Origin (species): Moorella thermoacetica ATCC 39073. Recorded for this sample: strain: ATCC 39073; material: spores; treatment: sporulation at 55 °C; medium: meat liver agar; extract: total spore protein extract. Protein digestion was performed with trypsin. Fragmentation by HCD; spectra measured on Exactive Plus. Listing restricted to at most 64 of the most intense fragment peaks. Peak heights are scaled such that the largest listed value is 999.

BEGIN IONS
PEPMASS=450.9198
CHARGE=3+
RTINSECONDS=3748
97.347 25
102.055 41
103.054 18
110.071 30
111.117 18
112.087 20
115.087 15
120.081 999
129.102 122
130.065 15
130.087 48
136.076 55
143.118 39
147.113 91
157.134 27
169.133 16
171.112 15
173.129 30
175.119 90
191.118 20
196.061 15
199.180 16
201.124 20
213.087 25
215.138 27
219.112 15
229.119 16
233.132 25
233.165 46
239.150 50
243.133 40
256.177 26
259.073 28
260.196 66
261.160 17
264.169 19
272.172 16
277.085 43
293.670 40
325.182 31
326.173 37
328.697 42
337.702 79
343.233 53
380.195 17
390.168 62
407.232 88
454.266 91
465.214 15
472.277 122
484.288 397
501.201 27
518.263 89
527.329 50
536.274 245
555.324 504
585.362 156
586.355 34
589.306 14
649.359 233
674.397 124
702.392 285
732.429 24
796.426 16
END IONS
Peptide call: VRIDAFLEM[Oxidation]IK [0.99]
Modified residues: oxidation on M9; Precursor error: -0.1 ppm; Intensity explained: 82%; Bonds covered: 8 of 10; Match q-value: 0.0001; Neutral mass: 1349.738 Da
Ions assigned:
102.055: imm. E
112.087: imm. R-NH3
120.081: b2-NH3++
129.102: y1-H2O
130.087: y1-NH3
147.113: y1
191.118: int AF-CO
201.124: int ID-CO
215.138: int LE-CO
219.112: int AF
229.119: int ID
233.165: int FL-CO
239.150: b2-NH3
243.133: int LE
256.177: b2
259.073: int EM[Oxidation]-H2O
260.196: y2
261.160: int FL
277.085: int EM[Oxidation]
325.182: y5++
343.233: y3-CH4SO
390.168: int LEM[Oxidation]
407.232: y3
472.277: y4-CH4SO
484.288: b4
518.263: y4-H2O
527.329: a5
536.274: y4
555.324: b5
585.362: y5-CH4SO
649.359: y5
674.397: a6
702.392: b6
732.429: y6-CH4SO
796.426: y6